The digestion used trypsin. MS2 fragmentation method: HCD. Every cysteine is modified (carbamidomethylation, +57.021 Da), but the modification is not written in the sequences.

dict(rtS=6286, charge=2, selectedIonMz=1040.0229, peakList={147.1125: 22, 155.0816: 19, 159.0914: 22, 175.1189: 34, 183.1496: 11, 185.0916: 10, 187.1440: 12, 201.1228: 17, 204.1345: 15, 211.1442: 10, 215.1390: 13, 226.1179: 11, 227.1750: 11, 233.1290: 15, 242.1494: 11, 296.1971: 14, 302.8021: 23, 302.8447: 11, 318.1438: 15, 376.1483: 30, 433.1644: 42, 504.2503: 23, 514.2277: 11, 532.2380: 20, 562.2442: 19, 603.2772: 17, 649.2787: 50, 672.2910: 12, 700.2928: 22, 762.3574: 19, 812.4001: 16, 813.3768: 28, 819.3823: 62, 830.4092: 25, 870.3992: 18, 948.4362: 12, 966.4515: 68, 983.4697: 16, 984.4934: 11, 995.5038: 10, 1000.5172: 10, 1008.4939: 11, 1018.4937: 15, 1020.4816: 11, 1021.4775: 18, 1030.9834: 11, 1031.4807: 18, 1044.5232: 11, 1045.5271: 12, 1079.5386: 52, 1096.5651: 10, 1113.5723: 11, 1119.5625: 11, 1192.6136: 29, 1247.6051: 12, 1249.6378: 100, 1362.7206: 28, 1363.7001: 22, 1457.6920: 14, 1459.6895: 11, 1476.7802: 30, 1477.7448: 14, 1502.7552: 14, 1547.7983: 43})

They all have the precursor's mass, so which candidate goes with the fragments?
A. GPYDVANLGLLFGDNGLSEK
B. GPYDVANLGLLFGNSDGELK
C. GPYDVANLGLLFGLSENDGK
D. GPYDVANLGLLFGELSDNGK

C
Totals of matched b and y ions: 18 for A, 18 for B, 21 for C and 19 for D.

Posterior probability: 0.99
Fragment assignments:
147.1125  y1
155.0816  b2
201.1228  LS internal
204.1345  y2
227.1750  LL internal
318.1438  b3
376.1483  PYD internal
433.1644  b4
514.2277  b5-H2O
532.2380  b5
562.2442  y5
603.2772  b6
649.2787  y6
700.2928  b7-NH3
762.3574  y7
812.4001  b8-H2O
813.3768  b8-NH3
819.3823  y8
830.4092  b8
870.3992  b9-NH3
948.4362  y9-H2O
966.4515  y9
983.4697  b10-NH3
1000.5172  b10
1079.5386  y10
1096.5651  b11-NH3
1113.5723  b11
1192.6136  y11
1249.6378  y12
1362.7206  y13
1476.7802  y14
1547.7983  y15